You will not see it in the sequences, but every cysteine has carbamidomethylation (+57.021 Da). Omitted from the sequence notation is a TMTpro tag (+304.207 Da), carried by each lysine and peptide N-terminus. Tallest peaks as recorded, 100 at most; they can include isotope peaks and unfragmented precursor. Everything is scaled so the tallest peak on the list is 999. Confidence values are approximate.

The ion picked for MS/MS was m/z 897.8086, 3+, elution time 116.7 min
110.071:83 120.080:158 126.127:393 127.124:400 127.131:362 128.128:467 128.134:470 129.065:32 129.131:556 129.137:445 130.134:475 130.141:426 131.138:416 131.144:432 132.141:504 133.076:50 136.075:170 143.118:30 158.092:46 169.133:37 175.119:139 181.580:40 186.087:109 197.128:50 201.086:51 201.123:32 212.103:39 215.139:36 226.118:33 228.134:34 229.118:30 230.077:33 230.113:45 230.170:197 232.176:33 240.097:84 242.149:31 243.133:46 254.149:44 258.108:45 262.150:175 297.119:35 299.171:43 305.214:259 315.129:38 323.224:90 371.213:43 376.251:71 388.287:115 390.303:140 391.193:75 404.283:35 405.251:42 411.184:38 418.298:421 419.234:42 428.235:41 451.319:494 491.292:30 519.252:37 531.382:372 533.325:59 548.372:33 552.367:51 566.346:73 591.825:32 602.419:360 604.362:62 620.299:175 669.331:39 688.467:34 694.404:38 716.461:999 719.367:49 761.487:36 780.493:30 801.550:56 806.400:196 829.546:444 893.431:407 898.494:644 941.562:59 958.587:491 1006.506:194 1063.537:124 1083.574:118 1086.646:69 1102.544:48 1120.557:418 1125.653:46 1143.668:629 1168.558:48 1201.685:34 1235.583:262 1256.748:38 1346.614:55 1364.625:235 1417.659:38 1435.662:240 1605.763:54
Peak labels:
| m/z | ion |
|---|---|
| 175.119 | y1 |
| 262.150 | y2 |
| 391.193 | y3 |
| 519.252 | y4 |
| 620.299 | y5 |
| 719.367 | y6 |
| 806.400 | y7 |
| 893.431 | y8 |
| 1006.506 | y9 |
| 1063.537 | y10 |
| 1120.557 | y11 |
| 1235.583 | y12 |
| 1364.625 | y13 |
| 1435.662 | y14 |
| 1605.763 | y16 |
| 418.298 | b1 |
| 531.382 | b2 |
| 602.419 | b3 |
| 716.461 | b4 |
| 829.546 | b5 |
| 958.587 | b6 |
| 1086.646 | b7 |
| 1143.668 | b8 |
| 1256.748 | b9 |
| 158.092 | y1-NH3 |
| 1102.544 | y11-H2O |
| 1346.614 | y13-H2O |
| 1417.659 | y14-H2O |
| 941.562 | b6-NH3 |
| 1125.653 | b8-H2O |
| 390.303 | a1 |
| 688.467 | a4 |
| 801.550 | a5 |
| 186.087 | internal AN |
| 201.086 | internal AE |
| 201.123 | internal LS |
| 212.103 | internal TQ-H2O |
| 215.139 | internal LE-CO |
| 228.134 | internal NL |
| 230.077 | internal DGG |
| 230.113 | internal TQ |
| 240.097 | internal EQ-H2O |
| 242.149 | internal GLA |
| 243.133 | internal LE |
| 258.108 | internal EQ |
| 297.119 | internal EQG-H2O |
| 299.171 | internal LAN |
| 315.129 | internal EQG |
| 305.214 | intact tag |
| 126.127 | reporter ion |
| 127.124 | reporter ion |
| 127.131 | reporter ion |
| 128.128 | reporter ion |
| 128.134 | reporter ion |
| 129.131 | reporter ion |
| 129.137 | reporter ion |
| 130.134 | reporter ion |
| 130.141 | reporter ion |
| 131.138 | reporter ion |
| 131.144 | reporter ion |
| 132.141 | reporter ion |
Assignment: ILANLEQGLAEDGGLSSVTQESR - 99%
Modified residues: only the fixed ones
Calculated monoisotopic mass: 2690.4047 Da
Mass error: -0.3 ppm
Share of listed intensity explained: 80%
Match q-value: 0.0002
Protein match: Trafficking protein particle complex subunit 12 (Trappc12, Q8K2L8)
Species: Mus musculus
Measured neutral mass: 2690.404 Da
Residues the ladder does not order: none

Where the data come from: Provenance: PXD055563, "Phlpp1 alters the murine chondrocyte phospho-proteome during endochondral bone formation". Sample organism: Mus musculus. Recorded for this sample: material: chondrocytes; extract: total protein (unenriched); fraction: 03. The enzyme used for digestion was trypsin. Note that the instrument was Orbitrap Fusion Lumos.